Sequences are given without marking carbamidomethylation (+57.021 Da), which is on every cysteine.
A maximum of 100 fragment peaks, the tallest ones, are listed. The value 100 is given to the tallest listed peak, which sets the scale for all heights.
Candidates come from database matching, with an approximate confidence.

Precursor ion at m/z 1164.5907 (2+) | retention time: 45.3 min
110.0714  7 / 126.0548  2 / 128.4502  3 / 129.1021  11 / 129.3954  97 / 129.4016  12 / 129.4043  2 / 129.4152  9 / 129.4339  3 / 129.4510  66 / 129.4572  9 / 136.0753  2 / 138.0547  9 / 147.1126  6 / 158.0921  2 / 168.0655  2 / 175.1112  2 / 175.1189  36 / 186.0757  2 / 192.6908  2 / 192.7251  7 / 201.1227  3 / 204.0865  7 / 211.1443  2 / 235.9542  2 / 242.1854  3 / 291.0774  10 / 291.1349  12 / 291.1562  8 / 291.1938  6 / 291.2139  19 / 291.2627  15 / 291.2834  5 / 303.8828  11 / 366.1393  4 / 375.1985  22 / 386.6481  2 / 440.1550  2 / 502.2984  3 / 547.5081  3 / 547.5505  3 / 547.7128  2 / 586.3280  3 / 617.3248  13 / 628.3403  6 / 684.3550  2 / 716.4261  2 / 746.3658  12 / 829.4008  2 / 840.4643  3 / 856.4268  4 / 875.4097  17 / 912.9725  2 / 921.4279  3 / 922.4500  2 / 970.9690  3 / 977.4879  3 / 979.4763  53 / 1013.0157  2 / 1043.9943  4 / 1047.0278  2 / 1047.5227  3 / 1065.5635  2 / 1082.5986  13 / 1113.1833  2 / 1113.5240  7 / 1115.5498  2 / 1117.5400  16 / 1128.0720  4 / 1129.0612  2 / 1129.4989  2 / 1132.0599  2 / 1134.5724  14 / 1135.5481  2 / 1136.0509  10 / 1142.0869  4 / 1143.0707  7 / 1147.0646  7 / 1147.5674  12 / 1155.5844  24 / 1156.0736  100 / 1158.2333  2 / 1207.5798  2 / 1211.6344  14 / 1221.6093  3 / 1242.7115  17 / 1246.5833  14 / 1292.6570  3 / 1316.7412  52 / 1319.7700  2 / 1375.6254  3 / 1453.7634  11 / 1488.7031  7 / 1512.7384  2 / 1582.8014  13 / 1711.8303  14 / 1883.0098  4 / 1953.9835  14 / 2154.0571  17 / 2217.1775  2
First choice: LKENQARIEELEEELEAER
Estimated confidence: 0.99
Elemental formula: C97H162N28O38; Mass error: +2.7 ppm; Explained intensity: 44%; Bond coverage: 15 of 18; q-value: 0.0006; Measured neutral mass: 2327.167 Da
Peak assignments: 158.0921 [y1-NH3]; 175.1189 [y1]; 242.1854 [b2]; 375.1985 [y3]; 617.3248 [y5]; 684.3550 [b6]; 746.3658 [y6]; 840.4643 [b7]; 856.4268 [b14^2]; 875.4097 [y7]; 912.9725 [b15^2]; 922.4500 [y15^2]; 970.9690 [y16-NH3^2]; 977.4879 [b16^2]; 979.4763 [y16^2]; 1013.0157 [b17^2]; 1043.9943 [y17^2]; 1065.5635 [b9-NH3]; 1082.5986 [b9]; 1117.5400 [y9]; 1155.5844 [p-H2O^2]; 1156.0736 [p-NH3^2]; 1211.6344 [b10]; 1246.5833 [y10]; 1375.6254 [y11]; 1453.7634 [b12]; 1488.7031 [y12]; 1582.8014 [b13]; 1711.8303 [b14]; 1953.9835 [b16]; 2154.0571 [b18]

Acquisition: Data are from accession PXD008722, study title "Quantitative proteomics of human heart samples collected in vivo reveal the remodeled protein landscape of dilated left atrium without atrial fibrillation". The biological source of the sample is Homo sapiens. Conditions of this sample: material: right atrium biopsy; clinical group: mitral valve regurgitation; fraction: 11. Digestion: trypsin. The instrument in this experiment was Q Exactive; ions were fragmented by HCD.